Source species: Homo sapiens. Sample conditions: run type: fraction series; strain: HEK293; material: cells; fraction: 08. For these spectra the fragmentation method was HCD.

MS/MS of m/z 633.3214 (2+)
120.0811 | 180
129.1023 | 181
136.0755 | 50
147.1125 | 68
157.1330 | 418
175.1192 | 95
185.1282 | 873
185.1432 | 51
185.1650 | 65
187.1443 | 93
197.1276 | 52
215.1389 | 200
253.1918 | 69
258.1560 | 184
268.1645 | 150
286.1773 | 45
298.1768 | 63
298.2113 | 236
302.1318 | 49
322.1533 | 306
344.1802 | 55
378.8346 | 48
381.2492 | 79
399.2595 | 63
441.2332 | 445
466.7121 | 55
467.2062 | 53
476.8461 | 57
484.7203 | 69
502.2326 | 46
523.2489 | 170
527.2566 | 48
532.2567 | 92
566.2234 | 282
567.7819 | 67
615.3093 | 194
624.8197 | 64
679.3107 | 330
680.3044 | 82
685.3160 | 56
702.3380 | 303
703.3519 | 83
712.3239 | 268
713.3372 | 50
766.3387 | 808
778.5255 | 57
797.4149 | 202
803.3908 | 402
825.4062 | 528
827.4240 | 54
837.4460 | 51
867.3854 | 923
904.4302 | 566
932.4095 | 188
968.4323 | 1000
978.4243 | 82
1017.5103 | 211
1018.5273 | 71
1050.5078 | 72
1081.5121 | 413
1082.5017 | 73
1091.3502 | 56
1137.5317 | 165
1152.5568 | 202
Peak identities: y1 175.1192 | y2 322.1533 | y4 566.2234 | y5 679.3107 | y6 766.3387 | y7 867.3854 | y8 968.4323 | y8++ 484.7203 | y9 1081.5121 | y10 1152.5568 | b2 185.1282 | b3 298.2113 | b4 399.2595 | y2-CH4SO 258.1560 | y5-CH4SO 615.3093 | y6-CH4SO 702.3380 | y7-CH4SO 803.3908 | y8-CH4SO 904.4302 | y9-H2O++ 532.2567 | y10-H2O++ 567.7819 | b4-H2O 381.2492 | a2 157.1330 | internal LT-CO 187.1443 | internal LT-H2O 197.1276 | internal LT 215.1389 | internal ALT-H2O 268.1645 | internal ALT 286.1773
Candidate: LALTTSLEDM[Oxidation]R [confident, 99%]
Elemental formula: C52H92N14O20S
Theoretical neutral mass: 1264.6333 Da
Share of listed intensity explained: 67%
Organism: Homo sapiens
Order not shown by the fragments: E8-D9